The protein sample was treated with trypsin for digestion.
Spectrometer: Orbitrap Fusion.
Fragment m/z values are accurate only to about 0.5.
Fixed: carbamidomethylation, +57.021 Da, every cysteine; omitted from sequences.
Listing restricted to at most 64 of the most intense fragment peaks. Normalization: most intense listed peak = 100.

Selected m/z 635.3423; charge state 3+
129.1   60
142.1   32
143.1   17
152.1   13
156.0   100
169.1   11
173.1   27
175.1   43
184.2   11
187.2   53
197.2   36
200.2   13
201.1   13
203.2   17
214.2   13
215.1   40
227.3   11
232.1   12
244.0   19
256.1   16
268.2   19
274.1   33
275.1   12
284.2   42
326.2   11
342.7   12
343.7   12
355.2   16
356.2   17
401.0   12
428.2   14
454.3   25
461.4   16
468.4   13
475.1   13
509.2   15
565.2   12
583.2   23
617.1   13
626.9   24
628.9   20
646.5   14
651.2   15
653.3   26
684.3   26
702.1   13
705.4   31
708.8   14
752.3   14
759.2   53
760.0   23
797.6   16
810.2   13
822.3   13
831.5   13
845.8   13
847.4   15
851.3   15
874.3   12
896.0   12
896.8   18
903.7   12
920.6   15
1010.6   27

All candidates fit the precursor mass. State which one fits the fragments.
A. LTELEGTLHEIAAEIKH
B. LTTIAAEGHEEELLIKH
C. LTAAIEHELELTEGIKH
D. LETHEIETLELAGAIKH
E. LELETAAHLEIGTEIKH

Answer: C

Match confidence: almost certain
Peak annotations: {"y1": 156.0, "y2": 284.2, "y4": 454.3, "y5": 583.2, "y6": 684.3, "y6^2+": 342.7, "y7": 797.6, "y11^2+": 653.3, "y16^2+": 896.0, "b2": 215.1, "b2-H2O": 197.2, "b8-H2O": 847.4, "a2": 187.2}